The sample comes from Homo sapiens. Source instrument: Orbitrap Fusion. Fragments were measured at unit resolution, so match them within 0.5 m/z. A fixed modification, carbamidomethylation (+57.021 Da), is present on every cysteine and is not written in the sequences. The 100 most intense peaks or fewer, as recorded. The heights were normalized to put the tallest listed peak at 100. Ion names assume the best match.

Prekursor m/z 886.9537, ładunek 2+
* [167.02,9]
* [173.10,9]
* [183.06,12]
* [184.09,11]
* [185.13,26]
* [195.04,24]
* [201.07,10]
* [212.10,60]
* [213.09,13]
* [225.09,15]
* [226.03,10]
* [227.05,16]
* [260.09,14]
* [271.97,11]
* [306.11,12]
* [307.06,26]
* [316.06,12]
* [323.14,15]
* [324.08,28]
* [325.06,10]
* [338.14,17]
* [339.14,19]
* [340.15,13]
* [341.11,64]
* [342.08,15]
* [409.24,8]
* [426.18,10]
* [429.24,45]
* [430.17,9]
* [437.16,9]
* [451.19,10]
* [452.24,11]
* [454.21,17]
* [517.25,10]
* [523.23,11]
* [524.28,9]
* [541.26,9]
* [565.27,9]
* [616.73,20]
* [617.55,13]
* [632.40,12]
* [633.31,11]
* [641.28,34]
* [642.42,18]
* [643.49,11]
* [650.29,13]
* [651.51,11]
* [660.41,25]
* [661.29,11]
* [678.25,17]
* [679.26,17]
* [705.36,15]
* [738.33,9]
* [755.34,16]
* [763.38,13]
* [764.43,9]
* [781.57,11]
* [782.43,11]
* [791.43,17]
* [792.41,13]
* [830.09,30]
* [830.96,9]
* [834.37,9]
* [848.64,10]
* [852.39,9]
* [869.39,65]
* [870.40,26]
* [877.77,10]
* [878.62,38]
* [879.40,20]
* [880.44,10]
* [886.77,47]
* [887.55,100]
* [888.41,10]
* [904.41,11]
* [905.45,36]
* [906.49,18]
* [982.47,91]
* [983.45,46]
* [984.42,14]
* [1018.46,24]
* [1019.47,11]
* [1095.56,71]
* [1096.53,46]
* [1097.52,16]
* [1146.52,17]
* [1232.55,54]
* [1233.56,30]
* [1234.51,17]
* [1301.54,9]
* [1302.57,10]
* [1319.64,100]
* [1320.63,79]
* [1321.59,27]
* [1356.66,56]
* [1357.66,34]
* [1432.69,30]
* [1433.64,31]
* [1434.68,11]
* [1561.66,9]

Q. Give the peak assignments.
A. 1319.64 is y11 | 982.47 is y8 | 1320.63 is y11 iso1 | 1095.56 is y9 | 869.39 is y7 | 341.11 is b3 | 212.10 is b2 | 1232.55 is y10 | 983.45 is y8 iso1 | 1096.53 is y9 iso1 | 429.24 is y3 | 641.28 is y5 | 1433.64 is y12 iso1 | 1233.56 is y10 iso1 | 830.09 is y14 2+ | 1432.69 is y12 | 324.08 is b3-NH3 | 185.13 is y1 | 870.40 is y7 iso1 | 660.41 is y11 2+ or b6-H2O | 1018.46 is b9 | 195.04 is b2-NH3 | 642.42 is y5 iso1 | 678.25 is b6 | 454.21 is b4 | 791.43 is b7 | 755.34 is y6 | 323.14 is b3-H2O | 763.38 is a7 | 650.29 is a6 | 316.06 is y2 | 904.41 is b8 | 1019.47 is b9 iso1 | 523.23 is b5-H2O | 781.57 is y13 2+ | 877.77 is precursor-H2O 2+ | 426.18 is a4 | 1302.57 is y11-NH3 | 738.33 is y6-NH3 | 1561.66 is y13 | 437.16 is b4-NH3 | 430.17 is y3 iso1 | 167.02 is y1-H2O | 852.39 is y7-NH3 | 541.26 is b5

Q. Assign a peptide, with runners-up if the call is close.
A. NPEISHLLNNPDIMR(+10) - confident, 99%

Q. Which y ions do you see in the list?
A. y1, y2, y3, y5, y6, y7, y8, y9, y10, y11, y12, y13 and y14.

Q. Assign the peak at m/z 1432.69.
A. The signal at m/z 1432.69 corresponds to y12, namely the last 12 residues (ISHLLNNPDIMR), charge 1+.